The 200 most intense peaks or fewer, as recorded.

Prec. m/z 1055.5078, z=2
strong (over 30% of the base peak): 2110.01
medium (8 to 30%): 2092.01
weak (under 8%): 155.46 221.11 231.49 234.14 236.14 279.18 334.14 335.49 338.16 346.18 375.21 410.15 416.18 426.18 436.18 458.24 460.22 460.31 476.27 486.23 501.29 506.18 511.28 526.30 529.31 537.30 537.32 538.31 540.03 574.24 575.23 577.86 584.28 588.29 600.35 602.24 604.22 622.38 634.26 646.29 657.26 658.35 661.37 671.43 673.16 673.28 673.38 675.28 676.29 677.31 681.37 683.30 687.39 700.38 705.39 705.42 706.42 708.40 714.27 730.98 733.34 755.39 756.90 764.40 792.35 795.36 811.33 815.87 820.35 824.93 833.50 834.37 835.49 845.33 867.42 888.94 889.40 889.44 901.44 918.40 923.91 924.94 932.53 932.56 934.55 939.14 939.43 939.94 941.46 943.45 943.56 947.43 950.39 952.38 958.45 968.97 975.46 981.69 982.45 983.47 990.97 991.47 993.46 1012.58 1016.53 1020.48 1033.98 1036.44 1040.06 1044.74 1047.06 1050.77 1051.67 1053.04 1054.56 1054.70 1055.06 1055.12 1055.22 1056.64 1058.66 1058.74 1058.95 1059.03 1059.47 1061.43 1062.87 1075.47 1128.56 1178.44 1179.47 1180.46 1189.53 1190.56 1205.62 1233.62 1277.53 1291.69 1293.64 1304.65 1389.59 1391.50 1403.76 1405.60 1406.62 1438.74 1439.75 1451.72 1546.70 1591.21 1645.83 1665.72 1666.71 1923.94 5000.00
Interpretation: ADFMHAFENDVKPAFGVSK - 0.99
Modifications: none
Chemical formula: C96H140N24O28S
Error: +1.0 ppm
Bonds covered: 13 of 18
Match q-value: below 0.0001
Precursor neutral mass: 2109.001 Da
Residues the ladder does not order: A1-D2, E8-D10, P13-A14, F15-G16
Fragment assignments: 2110.01 p, 705.39 y7, 1923.94 y17, 602.24 b5, 1645.83 y15, 673.28 b6, 820.35 b7, 932.56 y9, 1277.53 b11, 334.14 b3, 888.94 y16(2+), 574.24 a5, 889.44 y16(2+)+i, 982.45 b18(2+), 234.14 y2, 833.50 y8, 375.21 internal-AFGV, 537.30 y5, 889.40 b16(2+), 687.39 y7-18, 1178.44 b10

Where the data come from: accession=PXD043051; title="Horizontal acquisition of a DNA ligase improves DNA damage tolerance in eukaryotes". Sample source (organism): Adineta vaga. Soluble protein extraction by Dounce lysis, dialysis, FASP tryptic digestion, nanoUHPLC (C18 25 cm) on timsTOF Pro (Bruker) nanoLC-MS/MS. Recorded for this sample: material: whole animal soluble protein extract. Cleavage enzyme: trypsin. The spectra were recorded on timsTOF Pro.